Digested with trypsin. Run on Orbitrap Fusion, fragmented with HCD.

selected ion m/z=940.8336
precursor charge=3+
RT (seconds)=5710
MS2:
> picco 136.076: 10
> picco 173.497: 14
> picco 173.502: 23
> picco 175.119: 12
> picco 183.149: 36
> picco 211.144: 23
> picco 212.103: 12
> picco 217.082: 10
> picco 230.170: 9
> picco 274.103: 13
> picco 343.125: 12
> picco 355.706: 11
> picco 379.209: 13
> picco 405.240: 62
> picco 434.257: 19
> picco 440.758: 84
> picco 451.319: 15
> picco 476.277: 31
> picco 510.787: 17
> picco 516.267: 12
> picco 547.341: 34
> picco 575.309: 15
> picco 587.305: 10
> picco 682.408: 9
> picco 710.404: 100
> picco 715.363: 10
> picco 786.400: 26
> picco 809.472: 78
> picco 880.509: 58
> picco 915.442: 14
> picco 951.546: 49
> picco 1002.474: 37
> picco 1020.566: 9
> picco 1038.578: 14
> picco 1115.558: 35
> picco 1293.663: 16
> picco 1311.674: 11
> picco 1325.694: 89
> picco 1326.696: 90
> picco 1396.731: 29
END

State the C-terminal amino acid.
Arginine, R.

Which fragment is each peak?
136.076 Y immonium, 175.119 y1, 183.149 PI-CO internal, 211.144 PI internal, 217.082 SE internal, 274.103 SEG internal, 379.209 y3, 434.257 b1, 516.267 y4, 547.341 b2, 587.305 y5, 682.408 a3, 710.404 b3, 715.363 y6, 786.400 y7, 809.472 b4, 880.509 b5, 915.442 y8, 951.546 b6, 1002.474 y9, 1020.566 b7-H2O, 1038.578 b7, 1115.558 y10, 1293.663 b10-H2O, 1311.674 b10, 1325.694 y12, 1326.696 y12 M+1, 1396.731 y13

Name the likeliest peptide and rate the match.
(+304.21)-ELYVAASEGSIAPILSEAQAHFGR
Match confidence: 0.99

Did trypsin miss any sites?
The peptide contains none.